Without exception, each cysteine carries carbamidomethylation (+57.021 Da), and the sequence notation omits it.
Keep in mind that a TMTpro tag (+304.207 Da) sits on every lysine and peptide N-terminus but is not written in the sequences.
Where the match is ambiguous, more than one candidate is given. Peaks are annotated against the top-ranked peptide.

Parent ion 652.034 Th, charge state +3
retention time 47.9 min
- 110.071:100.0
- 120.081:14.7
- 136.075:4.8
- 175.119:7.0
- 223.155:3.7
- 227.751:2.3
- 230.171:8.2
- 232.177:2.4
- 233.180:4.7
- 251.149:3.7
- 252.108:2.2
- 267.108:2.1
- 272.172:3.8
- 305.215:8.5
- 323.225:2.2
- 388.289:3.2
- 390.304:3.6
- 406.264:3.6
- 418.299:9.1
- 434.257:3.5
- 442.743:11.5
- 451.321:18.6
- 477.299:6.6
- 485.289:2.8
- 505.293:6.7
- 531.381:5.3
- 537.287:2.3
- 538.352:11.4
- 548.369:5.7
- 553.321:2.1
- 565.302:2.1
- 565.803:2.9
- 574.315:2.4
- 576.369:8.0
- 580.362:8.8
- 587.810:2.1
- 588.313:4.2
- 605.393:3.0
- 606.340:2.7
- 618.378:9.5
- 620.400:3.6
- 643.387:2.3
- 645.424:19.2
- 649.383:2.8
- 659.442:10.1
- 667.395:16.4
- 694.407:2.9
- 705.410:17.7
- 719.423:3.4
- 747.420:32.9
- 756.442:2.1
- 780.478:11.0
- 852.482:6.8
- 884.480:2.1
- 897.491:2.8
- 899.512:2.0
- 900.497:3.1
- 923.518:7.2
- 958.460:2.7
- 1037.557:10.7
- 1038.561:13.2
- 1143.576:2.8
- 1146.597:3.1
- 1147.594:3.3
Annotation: 451.321 y1 +K; 538.352 y2 +S; 667.395 y3 +E; 780.478 y4 +L; 406.264 b1 +T; 477.299 b2 +A; 576.369 b3 +V; 705.410 b4 +E; 852.482 b5 +F; 923.518 b6 +A; 1037.557 b7 +N; 587.810 b8^2+ +H; 649.383 y3-H2O; 548.369 a3; 223.155 int. HL-CO; 251.149 int. HL; 252.108 int. NH; 110.071 imm(H); 120.081 imm(F); 305.215 tag ion; 1038.561 b7 13C
Interpretation: TAVEFANHLESK
Est. probability: 0.99
Calculated mass: 1953.0817 Da | Intensity explained: 55% | Taxon: Homo sapiens | Precursor neutral mass: 1953.080 Da

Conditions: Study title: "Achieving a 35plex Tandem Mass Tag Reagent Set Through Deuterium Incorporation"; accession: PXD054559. The origin of the sample is Homo sapiens. Enzymatic digestion was performed using trypsin. Fragmentation method: HCD.